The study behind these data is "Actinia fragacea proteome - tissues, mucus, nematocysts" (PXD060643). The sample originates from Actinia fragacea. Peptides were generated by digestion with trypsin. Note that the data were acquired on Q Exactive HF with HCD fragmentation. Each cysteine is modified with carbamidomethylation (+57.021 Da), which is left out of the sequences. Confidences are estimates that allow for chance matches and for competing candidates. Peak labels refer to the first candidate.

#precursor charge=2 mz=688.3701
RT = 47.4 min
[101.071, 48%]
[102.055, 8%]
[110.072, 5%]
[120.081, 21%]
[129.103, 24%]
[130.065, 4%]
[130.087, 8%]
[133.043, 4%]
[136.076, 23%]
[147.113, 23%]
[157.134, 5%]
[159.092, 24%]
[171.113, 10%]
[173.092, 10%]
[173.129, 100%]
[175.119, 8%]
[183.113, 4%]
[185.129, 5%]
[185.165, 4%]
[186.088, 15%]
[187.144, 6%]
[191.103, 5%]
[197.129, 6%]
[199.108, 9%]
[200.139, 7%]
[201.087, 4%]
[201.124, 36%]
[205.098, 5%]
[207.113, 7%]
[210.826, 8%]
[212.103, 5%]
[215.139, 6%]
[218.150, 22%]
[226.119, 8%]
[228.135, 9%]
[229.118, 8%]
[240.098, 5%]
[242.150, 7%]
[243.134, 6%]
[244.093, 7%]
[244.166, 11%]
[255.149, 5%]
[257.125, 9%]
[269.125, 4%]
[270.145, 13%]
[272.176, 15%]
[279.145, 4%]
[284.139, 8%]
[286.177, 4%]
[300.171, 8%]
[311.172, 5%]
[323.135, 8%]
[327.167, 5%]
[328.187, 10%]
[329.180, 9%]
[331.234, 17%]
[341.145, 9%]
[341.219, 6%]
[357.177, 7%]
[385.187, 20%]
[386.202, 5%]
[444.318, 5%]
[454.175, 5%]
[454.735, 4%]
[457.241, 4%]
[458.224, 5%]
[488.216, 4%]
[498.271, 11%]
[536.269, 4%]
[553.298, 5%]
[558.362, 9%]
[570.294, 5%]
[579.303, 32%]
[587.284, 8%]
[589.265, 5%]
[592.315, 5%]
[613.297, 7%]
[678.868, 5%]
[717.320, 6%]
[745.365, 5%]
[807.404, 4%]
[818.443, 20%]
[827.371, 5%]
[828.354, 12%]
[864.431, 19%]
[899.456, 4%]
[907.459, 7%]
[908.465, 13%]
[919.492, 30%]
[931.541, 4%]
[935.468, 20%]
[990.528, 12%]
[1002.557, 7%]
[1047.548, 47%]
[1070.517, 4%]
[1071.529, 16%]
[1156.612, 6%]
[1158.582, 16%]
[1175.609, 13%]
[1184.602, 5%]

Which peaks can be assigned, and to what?
y1 +K at 147.113 | y2 +A at 218.150 | y3 +L at 331.234 | y4 +I at 444.318 | y5 +N at 558.362 | y7 +ME at 818.443 | y8 +T at 919.492 | y9 +A at 990.528 | y10 +G at 1047.548 | y11 +Q at 1175.609 | b2 +SI at 201.124 | b3 +Q at 329.180 | b4 +G at 386.202 | b5 +A at 457.241 | b11 at 1158.582 | y1-H2O at 129.103 | y1-NH3 at 130.087 | y2-H2O at 200.139 | y11-H2O^2+ at 579.303 | b2-H2O at 183.113 | b3-H2O at 311.172 | a2 at 173.129 | int QGA at 257.125 | int NIL at 341.219 | int ENI at 357.177 | int MENI at 488.216 | imm Q at 101.071 | imm E at 102.055

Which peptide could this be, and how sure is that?
SIQGATMENILAK
Probability correct: 0.99

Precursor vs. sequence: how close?
The mass error is +5.8 ppm, as the calculated m/z is 688.3661.